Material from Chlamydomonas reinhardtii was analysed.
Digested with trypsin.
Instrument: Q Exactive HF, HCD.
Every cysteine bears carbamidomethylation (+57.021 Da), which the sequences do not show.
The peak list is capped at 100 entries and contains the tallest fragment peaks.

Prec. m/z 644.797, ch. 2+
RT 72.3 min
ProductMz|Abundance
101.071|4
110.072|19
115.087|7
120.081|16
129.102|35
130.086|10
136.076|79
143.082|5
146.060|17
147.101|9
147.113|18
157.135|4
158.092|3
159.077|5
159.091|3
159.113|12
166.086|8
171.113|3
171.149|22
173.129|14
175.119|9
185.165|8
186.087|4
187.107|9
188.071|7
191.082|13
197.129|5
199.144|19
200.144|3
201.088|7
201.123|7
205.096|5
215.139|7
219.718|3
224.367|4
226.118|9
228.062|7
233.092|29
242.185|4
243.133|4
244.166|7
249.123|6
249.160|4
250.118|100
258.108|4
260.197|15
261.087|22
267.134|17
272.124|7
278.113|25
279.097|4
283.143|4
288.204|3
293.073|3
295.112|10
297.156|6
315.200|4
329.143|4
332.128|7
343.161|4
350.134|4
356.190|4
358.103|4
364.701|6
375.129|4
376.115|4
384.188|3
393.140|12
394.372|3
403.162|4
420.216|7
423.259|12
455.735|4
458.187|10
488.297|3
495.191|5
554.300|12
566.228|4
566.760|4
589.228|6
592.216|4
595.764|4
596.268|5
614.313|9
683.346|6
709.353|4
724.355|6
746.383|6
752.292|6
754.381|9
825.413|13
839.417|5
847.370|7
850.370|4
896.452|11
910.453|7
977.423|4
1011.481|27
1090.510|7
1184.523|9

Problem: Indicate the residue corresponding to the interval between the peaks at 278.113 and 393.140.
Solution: The difference is 115.027, which corresponds to aspartate (D), residue mass 115.027.

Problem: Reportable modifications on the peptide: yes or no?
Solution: None.

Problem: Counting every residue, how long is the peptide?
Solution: Number of residues: 11.

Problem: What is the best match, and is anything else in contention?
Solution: NYDAAAEMYIK
Probability correct: 0.99

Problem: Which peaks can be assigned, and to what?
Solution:
- 250.118: a2
- 136.076: immonium Y
- 129.102: y1-H2O
- 1011.481: y9
- 278.113: b2
- 261.087: b2-NH3
- 147.113: y1
- 260.197: y2
- 825.413: y7
- 423.259: y3
- 393.140: b3
- 554.300: y4
- 896.452: y8
- 130.086: y1-NH3
- 754.381: y6
- 272.124: internal-AAE
- 332.128: internal-AEM
- 589.228: b6-NH3
- 683.346: y5
- 495.191: internal-AEMY
- 329.143: internal-DAAA
- 343.161: internal-AAAE
- 258.108: internal-DAA
- 376.115: b3-NH3
- 375.129: b3-H2O
- 350.134: internal-YDA
- 242.185: y2-H2O
- 403.162: internal-AAEM

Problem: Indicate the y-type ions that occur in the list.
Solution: y1, y2, y3, y4, y5, y6, y7, y8 and y9.

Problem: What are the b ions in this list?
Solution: b2 and b3.